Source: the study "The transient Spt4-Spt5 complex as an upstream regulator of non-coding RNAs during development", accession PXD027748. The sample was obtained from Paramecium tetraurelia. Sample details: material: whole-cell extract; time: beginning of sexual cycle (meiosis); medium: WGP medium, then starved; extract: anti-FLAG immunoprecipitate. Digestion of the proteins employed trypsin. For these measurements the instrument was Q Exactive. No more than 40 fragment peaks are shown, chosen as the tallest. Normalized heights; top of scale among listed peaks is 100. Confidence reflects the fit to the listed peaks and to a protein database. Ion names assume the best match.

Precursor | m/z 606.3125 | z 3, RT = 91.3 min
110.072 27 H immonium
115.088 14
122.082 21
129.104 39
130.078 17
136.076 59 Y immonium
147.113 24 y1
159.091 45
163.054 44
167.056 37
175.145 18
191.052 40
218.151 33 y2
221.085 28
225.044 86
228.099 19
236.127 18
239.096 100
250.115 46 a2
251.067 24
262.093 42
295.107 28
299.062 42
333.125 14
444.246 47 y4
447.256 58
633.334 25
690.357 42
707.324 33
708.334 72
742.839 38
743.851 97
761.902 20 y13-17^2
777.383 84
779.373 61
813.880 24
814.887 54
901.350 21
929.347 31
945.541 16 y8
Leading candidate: NYQESIHFLQIPEAK (confidence 90%)
PTMs: none; Monoisotopic mass: 1815.9155 Da; Error: +0.1 ppm; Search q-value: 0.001; From protein: isoleucine--tRNA ligase (GSPATT00012890001, A0D2Y8); Species: Paramecium tetraurelia; Neutral mass: 1815.916 Da; Residues whose order the peaks leave open: N1-H7, F8-I11, P12-E13